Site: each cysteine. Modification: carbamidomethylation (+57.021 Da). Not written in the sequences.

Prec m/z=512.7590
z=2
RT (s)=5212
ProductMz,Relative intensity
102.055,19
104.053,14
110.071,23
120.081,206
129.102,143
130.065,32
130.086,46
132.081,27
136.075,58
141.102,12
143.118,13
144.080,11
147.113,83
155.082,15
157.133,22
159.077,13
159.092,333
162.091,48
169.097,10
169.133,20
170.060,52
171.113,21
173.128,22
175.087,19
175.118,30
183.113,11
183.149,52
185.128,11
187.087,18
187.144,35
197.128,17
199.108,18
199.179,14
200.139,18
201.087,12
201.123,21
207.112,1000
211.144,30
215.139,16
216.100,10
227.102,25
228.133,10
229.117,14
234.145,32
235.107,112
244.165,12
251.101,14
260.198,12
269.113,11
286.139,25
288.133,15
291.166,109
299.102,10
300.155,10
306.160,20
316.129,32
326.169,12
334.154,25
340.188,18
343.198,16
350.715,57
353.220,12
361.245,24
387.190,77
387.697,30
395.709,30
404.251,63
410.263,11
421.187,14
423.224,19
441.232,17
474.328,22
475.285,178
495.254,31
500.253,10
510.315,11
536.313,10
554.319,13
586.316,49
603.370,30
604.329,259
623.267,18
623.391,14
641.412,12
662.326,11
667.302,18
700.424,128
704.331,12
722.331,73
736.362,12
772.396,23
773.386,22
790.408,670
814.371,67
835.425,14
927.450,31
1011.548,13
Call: SFWEALGSK
How sure: 0.99
Alternative assignments: none found
Modified residues: none
Molecular formula: C48H69N11O14
Monoisotopic mass: 1023.5025 Da
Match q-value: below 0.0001
Neutral mass: 1023.503 Da
Peak identities:
147.113,y1
234.145,y2
291.166,y3
404.251,y4
475.285,y5
604.329,y6
790.408,y7
395.709,y7++
235.107,b2
421.187,b3
129.102,y1-H2O
130.086,y1-NH3
586.316,y6-H2O
772.396,y7-H2O
773.386,y7-NH3
387.190,y7-NH3++
207.112,a2
143.118,internal LG-CO
157.133,internal AL-CO
171.113,internal LG
185.128,internal AL
201.087,internal EA
288.133,internal WE-CO
306.160,internal FW-CO
316.129,internal WE
334.154,internal FW
500.253,internal WEAL
102.055,imm. E
120.081,imm. F
159.092,imm. W
Likely interfering peptide: VKDYTDLPEITLK, 3+, precursor 512.28. Ions: y2 260.198, b3 343.198, y3 361.245, y4 474.328, y5 603.370, y6 700.424, b6 722.331

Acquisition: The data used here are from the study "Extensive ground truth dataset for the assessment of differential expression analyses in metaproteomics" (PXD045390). Digestion was done with trypsin. The peptide ions were fragmented by HCD; the mass spectrometer was Orbitrap Exploris 480.